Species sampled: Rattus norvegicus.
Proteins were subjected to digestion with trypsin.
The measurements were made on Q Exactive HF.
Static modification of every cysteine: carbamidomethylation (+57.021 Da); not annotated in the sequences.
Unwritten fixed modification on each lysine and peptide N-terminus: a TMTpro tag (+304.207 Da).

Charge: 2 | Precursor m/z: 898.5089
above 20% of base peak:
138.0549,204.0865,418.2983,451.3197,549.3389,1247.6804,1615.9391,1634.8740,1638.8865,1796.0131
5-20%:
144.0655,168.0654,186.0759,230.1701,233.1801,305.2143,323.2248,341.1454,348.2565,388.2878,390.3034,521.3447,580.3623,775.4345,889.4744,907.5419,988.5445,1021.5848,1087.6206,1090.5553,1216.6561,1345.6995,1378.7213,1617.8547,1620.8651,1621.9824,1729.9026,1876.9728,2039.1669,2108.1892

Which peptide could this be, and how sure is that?
LMPENVVEEK
Assignment confidence: 0.99

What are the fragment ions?
305.2143 is whole tag, 341.1454 is PEN internal, 390.3034 is a1, 418.2983 is b1, 451.3197 is y1, 521.3447 is a2, 549.3389 is b2, 580.3623 is y2, 775.4345 is b4, 889.4744 is b5, 907.5419 is y5, 988.5445 is b6, 1021.5848 is y6, 1087.6206 is b7, 1216.6561 is b8, 1247.6804 is y8, 1345.6995 is b9, 1378.7213 is y9, 1796.0131 is precursor

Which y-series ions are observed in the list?
y1, y2, y5, y6, y8 and y9.

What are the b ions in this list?
b1, b2, b4, b5, b6, b7, b8 and b9.